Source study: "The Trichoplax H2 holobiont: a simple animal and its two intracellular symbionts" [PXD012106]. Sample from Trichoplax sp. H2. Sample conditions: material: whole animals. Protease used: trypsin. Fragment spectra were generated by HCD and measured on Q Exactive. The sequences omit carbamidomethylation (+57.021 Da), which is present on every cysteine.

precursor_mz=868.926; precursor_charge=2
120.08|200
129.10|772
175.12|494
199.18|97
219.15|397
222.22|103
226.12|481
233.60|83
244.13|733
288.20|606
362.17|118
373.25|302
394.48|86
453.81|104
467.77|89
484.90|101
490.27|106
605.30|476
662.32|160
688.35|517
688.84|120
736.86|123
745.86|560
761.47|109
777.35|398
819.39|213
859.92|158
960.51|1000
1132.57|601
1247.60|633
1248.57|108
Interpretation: VFDKDGN[Deamidated]GTINSAELR
Confidence: 99%
Theoretical neutral mass: 1735.8377 Da; Bonds covered: 9 of 15; Protein match: EF-hand domain-containing protein (TRIADDRAFT_60842, B3S9B3); Residues: 93-108; Observed mass: 1735.837 Da; Stretches of unproven order: G8-E14
Peak labels: 960.51 = y9 | 244.13 = internal DK | 1247.60 = y12 | 288.20 = y2 | 1132.57 = y11 | 745.86 = y14(2+) | 688.35 = y13(2+) | 175.12 = y1 | 605.30 = b5 | 777.35 = b7 | 219.15 = a2 | 819.39 = y15(2+) | 120.08 = imm(F) | 662.32 = b6 | 859.92 = precursor-H2O(2+) | 736.86 = y14-H2O(2+) | 362.17 = b3 | 490.27 = b4